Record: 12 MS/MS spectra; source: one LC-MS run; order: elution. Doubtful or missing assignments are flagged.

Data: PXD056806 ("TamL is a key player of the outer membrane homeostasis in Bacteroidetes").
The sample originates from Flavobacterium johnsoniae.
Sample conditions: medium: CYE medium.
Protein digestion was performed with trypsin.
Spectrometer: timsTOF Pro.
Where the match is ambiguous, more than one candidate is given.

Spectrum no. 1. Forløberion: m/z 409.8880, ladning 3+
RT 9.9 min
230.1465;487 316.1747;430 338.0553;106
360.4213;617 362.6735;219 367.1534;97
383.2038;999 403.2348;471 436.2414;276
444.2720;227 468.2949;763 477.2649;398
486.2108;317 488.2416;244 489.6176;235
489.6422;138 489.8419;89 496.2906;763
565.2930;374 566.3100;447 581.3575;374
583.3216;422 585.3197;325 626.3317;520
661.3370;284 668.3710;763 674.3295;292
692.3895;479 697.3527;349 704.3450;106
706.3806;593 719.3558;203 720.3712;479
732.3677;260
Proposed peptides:
- REPISHIM(ox)TK	good
Monoisotopic mass: 1226.6441 Da
Bonds covered: 4 of 9
Source protein: CBS domain-containing protein (SAMN05444388_101878, A0A1M5HIM7)
Residues: 4-13
Annotated peaks:
- 230.1465: y2-H2O
- 383.2038: b3
- 468.2949: a4
- 496.2906: b4
- 583.3216: b5
- 668.3710: y6-CH4SO
- 720.3712: b6
- 732.3677: y6

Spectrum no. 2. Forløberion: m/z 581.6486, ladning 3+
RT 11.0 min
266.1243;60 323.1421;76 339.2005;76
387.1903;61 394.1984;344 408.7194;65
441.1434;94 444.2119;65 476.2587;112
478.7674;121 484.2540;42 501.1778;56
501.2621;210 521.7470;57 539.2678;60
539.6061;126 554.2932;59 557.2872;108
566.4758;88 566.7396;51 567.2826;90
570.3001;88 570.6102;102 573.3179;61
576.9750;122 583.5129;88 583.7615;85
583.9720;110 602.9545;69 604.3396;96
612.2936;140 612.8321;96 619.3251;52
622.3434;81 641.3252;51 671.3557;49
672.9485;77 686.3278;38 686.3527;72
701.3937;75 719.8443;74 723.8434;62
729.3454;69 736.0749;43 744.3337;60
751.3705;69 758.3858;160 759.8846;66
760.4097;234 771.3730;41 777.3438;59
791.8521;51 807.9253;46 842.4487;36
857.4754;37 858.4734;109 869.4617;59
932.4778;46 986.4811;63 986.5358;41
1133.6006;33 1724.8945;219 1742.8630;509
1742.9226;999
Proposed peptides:
- KVSQENTVVKEPQEK	good
Monoisotopic mass: 1741.9210 Da
Bonds covered: 6 of 14
Source protein: Lipoprotein (SAMN05444388_105190, A0A1M5P0G1)
Residues: 20-34
Annotated peaks:
- 387.1903: y3-NH3
- 394.1984: b7++
- 478.7674: y8++
- 501.2621: y4
- 554.2932: b5-H2O
- 612.2936: y5-H2O
- 612.8321: b11-H2O++
- 686.3527: b6
- 758.3858: y13++
- 807.9253: y14++
- 857.4754: y7
- 1742.9226: p

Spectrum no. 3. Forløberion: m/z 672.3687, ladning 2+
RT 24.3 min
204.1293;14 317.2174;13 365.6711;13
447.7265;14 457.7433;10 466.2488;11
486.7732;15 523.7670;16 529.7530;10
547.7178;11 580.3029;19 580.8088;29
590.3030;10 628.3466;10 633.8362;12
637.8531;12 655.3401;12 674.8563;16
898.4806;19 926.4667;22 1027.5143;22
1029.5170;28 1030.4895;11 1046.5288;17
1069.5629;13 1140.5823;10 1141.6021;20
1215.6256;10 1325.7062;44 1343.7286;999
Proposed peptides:
- ALIDNRNETIGK	good
Monoisotopic mass: 1342.7205 Da
Bonds covered: 6 of 11
Source protein: Threonine--tRNA ligase (thrS, A5FP01)
Residues: 574-585
Annotated peaks:
- 317.2174: y3
- 457.7433: y8-NH3++
- 466.2488: y8++
- 523.7670: y9++
- 580.3029: y10++
- 590.3030: b11-H2O++
- 628.3466: y11-NH3++
- 926.4667: b8
- 1027.5143: b9
- 1046.5288: y9
- 1140.5823: b10
- 1141.6021: y10-H2O
- 1343.7286: p

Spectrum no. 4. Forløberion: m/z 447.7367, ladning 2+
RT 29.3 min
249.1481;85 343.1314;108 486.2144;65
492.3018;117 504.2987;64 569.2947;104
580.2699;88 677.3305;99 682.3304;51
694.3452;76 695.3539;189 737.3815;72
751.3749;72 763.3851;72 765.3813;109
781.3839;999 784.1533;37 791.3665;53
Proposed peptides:
- ISDSAFVR	good
Monoisotopic mass: 893.4607 Da
Bonds covered: 3 of 7
Source protein: DUF1349 domain-containing protein (SAMN05444388_103156, A0A1M5KQV8)
Residues: 37-44
Annotated peaks:
- 492.3018: y4
- 677.3305: y6-NH3
- 694.3452: y6
- 763.3851: y7-H2O
- 781.3839: y7

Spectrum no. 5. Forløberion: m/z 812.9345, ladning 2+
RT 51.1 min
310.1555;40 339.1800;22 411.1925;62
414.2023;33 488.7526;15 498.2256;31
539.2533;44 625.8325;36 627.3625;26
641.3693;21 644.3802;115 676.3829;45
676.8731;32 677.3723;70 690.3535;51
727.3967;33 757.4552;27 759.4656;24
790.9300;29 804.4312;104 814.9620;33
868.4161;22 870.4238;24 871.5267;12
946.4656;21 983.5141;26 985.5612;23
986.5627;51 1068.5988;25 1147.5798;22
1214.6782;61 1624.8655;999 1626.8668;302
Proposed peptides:
- TATHQTDILPSLATR	good
Monoisotopic mass: 1623.8580 Da
Bonds covered: 6 of 14
Source protein: Beta-ketoacyl-acyl-carrier-protein synthase I (Fjoh_0446, A5FMT1)
Residues: 100-114
Annotated peaks:
- 411.1925: b4
- 539.2533: b5
- 644.3802: y6
- 676.3829: y12++
- 757.4552: y7
- 804.4312: p-NH3++
- 868.4161: b8
- 985.5612: y9
- 1068.5988: y10-H2O
- 1147.5798: b11-H2O
- 1214.6782: y11
- 1624.8655: p

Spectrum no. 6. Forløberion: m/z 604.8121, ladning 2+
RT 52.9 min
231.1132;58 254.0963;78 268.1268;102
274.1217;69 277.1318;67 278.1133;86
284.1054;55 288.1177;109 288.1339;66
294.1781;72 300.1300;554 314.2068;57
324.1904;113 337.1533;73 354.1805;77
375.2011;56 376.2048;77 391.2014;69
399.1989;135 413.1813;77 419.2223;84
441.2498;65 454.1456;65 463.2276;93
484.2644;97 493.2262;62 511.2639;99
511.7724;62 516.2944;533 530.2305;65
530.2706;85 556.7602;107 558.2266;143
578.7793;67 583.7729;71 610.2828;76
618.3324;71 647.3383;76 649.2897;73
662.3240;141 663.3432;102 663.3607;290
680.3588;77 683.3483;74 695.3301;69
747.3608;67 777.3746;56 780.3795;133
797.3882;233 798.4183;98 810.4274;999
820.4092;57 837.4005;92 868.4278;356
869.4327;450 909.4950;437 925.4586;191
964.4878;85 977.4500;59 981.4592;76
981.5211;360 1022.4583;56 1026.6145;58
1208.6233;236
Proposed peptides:
- NGQVFFINNR	good
Monoisotopic mass: 1207.6098 Da
Bonds covered: 4 of 9
Source protein: Transcription-repair-coupling factor (mfd, A0A1J7CSH5)
Residues: 770-779
Annotated peaks:
- 300.1300: b3
- 375.2011: int. QVF
- 399.1989: b4
- 516.2944: y4
- 663.3607: y5
- 810.4274: y6
- 909.4950: y7
- 1208.6233: p

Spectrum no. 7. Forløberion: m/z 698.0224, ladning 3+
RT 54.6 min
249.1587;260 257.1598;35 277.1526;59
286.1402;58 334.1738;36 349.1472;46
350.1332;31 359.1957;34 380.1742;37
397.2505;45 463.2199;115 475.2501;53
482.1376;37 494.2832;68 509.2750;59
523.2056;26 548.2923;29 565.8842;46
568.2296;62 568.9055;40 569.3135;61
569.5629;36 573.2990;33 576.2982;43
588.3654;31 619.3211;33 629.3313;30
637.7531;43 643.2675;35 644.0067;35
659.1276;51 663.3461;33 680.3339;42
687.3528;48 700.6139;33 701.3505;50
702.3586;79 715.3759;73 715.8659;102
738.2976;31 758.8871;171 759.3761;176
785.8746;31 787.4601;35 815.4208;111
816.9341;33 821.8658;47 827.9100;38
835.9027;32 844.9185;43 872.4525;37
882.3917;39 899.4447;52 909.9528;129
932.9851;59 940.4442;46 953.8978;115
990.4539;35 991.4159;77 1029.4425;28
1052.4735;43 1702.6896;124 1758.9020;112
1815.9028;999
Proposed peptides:
- YIGELSGDLQNDKGNLEVK	good
Monoisotopic mass: 2091.0484 Da
Bonds covered: 7 of 18
Annotated peaks:
- 249.1587: a2
- 277.1526: b2
- 286.1402: int. GDL
- 334.1738: b3
- 463.2199: b4
- 576.2982: b5
- 629.3313: y11++
- 663.3461: b6
- 702.3586: b7-H2O
- 715.3759: y13++
- 758.8871: y14++
- 787.4601: y7
- 815.4208: y15++
- 899.4447: y17-H2O++
- 1758.9020: y16
- 1815.9028: y17

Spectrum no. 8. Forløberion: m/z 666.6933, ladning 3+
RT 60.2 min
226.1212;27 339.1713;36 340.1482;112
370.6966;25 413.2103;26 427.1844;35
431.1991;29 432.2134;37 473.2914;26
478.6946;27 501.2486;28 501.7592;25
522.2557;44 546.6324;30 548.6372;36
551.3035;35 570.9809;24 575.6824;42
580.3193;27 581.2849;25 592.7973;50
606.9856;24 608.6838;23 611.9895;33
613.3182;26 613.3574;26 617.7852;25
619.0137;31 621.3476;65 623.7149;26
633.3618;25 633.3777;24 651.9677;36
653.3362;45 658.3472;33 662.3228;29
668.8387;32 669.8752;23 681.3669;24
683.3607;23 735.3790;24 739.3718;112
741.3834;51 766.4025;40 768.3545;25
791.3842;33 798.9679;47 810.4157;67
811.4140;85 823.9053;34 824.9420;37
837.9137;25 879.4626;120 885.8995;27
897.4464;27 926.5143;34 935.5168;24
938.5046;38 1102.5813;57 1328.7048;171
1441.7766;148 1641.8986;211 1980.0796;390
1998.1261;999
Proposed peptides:
- QLDSLLNIYKAPESHAAK	good
Monoisotopic mass: 1997.0582 Da
Bonds covered: 7 of 17
Source protein: Cytochrome c-type biogenesis protein CcsB (SAMN05444388_11031, A0A1M5SLW5)
Residues: 527-544
Annotated peaks:
- 339.1713: b3-H2O
- 340.1482: b3-NH3
- 427.1844: b4-NH3
- 621.3476: b11-H2O++
- 669.8752: b12-H2O++
- 739.3718: y7
- 766.4025: b7-H2O
- 810.4157: y8
- 926.5143: y17-H2O++
- 935.5168: y17++
- 938.5046: y9
- 1328.7048: y12
- 1441.7766: y13
- 1641.8986: y15

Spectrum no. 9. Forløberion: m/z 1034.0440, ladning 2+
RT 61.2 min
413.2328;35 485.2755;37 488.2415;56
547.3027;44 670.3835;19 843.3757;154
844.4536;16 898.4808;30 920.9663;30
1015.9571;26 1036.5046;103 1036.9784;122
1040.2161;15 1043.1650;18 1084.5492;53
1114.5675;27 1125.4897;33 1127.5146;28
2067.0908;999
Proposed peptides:
- ILADEKTDEVLGVHMIGAR	good
Monoisotopic mass: 2066.0830 Da
Bonds covered: 5 of 18
Annotated peaks:
- 413.2328: b4
- 547.3027: y5
- 670.3835: b6
- 920.9663: y17++
- 1114.5675: b10
- 2067.0908: p

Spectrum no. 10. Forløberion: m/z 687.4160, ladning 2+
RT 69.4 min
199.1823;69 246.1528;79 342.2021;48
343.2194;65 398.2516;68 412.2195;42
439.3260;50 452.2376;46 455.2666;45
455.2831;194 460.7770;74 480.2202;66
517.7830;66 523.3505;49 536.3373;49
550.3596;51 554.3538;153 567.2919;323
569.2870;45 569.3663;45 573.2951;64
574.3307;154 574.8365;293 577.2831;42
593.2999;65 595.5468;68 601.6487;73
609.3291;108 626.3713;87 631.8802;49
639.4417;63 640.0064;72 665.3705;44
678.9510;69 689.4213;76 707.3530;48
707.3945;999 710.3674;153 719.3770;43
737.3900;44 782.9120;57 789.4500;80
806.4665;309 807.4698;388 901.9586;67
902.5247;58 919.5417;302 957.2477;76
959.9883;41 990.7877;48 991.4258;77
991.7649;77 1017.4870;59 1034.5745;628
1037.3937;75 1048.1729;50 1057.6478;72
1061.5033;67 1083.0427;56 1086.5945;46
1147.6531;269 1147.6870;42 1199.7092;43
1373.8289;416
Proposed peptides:
- LLIDIVPNHIAR	fair
- LIIDIVPNHIAR	speculative
Annotated peaks (first sequence):
- 199.1823: a2
- 246.1528: y2
- 342.2021: int. LID
- 455.2831: b4
- 517.7830: y9++
- 550.3596: b5-H2O
- 574.3307: y10++
- 707.3945: y6
- 789.4500: y7-NH3
- 806.4665: y7
- 902.5247: y8-NH3
- 919.5417: y8
- 1034.5745: y9
- 1147.6531: y10
- 1199.7092: b11
- 1373.8289: p

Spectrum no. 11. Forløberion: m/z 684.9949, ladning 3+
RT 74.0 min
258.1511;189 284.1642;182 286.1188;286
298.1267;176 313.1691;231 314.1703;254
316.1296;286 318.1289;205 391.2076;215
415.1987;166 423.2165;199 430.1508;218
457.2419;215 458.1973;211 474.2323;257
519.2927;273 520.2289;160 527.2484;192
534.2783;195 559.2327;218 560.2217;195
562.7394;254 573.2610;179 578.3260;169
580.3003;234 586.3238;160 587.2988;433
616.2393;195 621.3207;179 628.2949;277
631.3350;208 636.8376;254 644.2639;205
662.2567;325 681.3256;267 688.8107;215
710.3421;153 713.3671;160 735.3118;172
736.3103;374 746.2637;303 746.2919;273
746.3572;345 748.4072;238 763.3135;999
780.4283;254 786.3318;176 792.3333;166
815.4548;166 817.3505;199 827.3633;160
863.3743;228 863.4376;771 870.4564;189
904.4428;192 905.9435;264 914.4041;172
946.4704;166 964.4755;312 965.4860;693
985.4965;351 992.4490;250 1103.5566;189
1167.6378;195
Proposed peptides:
- NEWEGFVQVTDTQMLQK	good
Monoisotopic mass: 2051.9622 Da
Bonds covered: 6 of 16
Source protein: oxoglutarate dehydrogenase (succinyl-transferring) (SAMN05444388_101694, A0A1M6QCM0)
Residues: 523-539
Annotated peaks:
- 258.1511: y2-NH3
- 318.1289: int. TDT
- 423.2165: y7-H2O++
- 474.2323: y8-NH3++
- 519.2927: y4
- 587.2988: y10-H2O++
- 616.2393: b5
- 636.8376: y11-H2O++
- 735.3118: a6
- 746.2919: b6-NH3
- 748.4072: y6
- 763.3135: b6
- 863.4376: y7
- 946.4704: y8-H2O
- 964.4755: y8

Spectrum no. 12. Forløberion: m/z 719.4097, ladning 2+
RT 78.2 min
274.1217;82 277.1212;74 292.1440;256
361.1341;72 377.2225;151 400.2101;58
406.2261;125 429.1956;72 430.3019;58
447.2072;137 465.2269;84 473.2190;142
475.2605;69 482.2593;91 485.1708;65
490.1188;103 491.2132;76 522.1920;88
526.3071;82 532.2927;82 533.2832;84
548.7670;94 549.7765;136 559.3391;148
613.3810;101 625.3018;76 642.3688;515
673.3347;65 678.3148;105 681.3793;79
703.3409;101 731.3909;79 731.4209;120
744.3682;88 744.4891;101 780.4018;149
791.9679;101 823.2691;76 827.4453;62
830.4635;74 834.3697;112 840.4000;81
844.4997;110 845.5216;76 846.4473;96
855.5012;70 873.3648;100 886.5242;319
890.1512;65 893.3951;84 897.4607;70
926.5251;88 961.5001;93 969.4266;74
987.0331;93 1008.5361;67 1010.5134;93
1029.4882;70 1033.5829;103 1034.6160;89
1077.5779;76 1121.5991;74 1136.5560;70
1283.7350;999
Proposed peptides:
- GPHLFDIVEIIGK	firm
Monoisotopic mass: 1436.8028 Da
Bonds covered: 8 of 12
Source protein: Glutamate--tRNA ligase (gltX, A5FL73)
Residues: 475-487
Annotated peaks:
- 292.1440: b3
- 430.3019: y4
- 559.3391: y5
- 642.3688: y11++
- 780.4018: b7
- 886.5242: y8
- 1033.5829: y9
- 1121.5991: b10
- 1283.7350: y11